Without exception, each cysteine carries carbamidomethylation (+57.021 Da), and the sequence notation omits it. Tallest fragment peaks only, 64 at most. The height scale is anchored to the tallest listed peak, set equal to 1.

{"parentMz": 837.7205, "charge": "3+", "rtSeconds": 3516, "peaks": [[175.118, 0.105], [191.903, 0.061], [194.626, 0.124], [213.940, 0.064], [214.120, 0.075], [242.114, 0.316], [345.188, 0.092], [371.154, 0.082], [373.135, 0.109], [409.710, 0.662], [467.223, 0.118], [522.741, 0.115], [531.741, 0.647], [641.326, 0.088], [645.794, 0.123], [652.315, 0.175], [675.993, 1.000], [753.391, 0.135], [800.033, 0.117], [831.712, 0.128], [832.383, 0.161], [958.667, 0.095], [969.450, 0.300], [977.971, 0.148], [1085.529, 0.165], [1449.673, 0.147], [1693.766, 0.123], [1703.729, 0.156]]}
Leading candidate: [+42.0106]-AGAEDAPGRQPELDEDETAEGRR (probable)
PTMs: acetylation on the N-terminus | Formula: C100H159N33O43 | Error: +5.1 ppm | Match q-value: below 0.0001 | Observed mass: 2510.140 Da
Matched peaks:
175.118,y(1)
194.626,y(3)(2+)
214.120,a(3)
242.114,b(3)
345.188,y(6)(2+)
371.154,b(4)
373.135,int(GAED)
409.710,y(7)(2+)
467.223,y(8)(2+)
522.741,y(9)-H2O(2+)
531.741,y(9)(2+)
645.794,y(11)(2+)
800.033,y(22)(3+)
831.712,precursor-H2O(3+)
969.450,y(17)-NH3(2+)
977.971,y(17)(2+)
1449.673,b(14)

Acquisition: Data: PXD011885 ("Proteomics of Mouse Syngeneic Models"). Organism: Mus musculus. Sample conditions: strain: A20; tumor type: B cell lymphoma; extract: membrane-enriched fraction. Proteins were subjected to digestion with trypsin. MS instrument: Q Exactive | fragmentation: HCD.